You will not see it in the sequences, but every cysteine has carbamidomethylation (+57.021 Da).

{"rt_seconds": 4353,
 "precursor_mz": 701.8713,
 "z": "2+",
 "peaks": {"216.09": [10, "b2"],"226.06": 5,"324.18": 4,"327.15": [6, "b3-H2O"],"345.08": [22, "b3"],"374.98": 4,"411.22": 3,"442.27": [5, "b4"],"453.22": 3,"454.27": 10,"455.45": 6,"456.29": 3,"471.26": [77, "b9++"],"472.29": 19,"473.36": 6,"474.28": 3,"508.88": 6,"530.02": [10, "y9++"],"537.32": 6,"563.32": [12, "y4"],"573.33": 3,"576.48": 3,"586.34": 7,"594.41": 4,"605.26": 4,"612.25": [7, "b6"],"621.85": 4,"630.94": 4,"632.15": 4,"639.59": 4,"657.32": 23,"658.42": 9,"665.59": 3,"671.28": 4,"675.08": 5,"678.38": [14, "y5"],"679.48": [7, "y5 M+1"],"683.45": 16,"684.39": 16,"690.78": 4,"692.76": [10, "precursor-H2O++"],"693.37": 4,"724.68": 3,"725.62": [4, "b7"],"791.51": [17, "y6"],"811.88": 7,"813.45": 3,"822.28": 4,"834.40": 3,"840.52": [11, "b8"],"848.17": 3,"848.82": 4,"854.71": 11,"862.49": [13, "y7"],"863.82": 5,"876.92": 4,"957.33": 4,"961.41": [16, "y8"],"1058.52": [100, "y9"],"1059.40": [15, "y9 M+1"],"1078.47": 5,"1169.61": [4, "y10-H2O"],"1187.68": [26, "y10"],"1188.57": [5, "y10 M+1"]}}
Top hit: SKEPVALDTWTR
Confidence in the match: very high, 99%
Formula: C62H99N17O20; Share of listed intensity explained: 61%; Neutral mass: 1401.728 Da; Residues whose order the peaks leave open: S1-K2, W10-R12

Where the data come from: The sample derives from Canis lupus familiaris. Experimental condition: strain: MDCK; material: extracellular vesicles from conditioned medium; medium: MEM with 5% exosome-depleted FBS; extract: ultracentrifugation pellet, tryptic digest. Digest: trypsin. Source instrument: LTQ Orbitrap Elite. Low-resolution MS/MS; allow 0.5 m/z on fragment masses.